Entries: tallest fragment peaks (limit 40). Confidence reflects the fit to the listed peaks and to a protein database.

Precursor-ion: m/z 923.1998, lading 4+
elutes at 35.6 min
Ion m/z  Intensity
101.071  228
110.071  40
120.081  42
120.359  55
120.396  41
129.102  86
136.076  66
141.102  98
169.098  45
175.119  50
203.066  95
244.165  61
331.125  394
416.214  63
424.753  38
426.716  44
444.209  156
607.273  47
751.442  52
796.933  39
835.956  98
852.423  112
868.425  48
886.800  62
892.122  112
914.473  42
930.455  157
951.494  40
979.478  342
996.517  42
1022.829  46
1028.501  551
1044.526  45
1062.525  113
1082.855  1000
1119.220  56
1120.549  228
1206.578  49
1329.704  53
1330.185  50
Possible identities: {"SDQIYFFDTTLRDGEQCPGASMNLREKLEVAR": 0.90}
Calculated mass: 3688.7614 Da | Explained intensity: 74% | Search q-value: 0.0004 | Protein match: 2-isopropylmalate synthase (leuA, B2ULC1) | Position in protein: 2-33 | Protein's organism: Akkermansia muciniphila | Neutral mass: 3688.770 Da | Order not shown by the fragments: S1-D2, T9-D13, G14-E15, Q16-C17, P18-A31
Explained peaks: imm Q (101.071); imm F (120.081); imm Y (136.076); y1 (175.119); b2 (203.066); b3 (331.125); a4 (416.214); b4 (444.209); b5 (607.273); y15++ (835.956); y24+++ (892.122); y25+++ (930.455); y17++ (951.494); y26+++ (979.478); y27+++ (1028.501); y19++ (1044.526); y28+++ (1082.855); y29+++ (1120.549)

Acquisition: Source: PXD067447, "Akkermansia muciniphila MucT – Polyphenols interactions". Source species: Akkermansia muciniphila ATCC BAA-835. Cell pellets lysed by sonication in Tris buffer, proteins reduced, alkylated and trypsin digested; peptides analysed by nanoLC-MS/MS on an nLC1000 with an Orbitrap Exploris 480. Protease: trypsin. The instrument was Orbitrap Exploris 480, and the fragmentation method was HCD.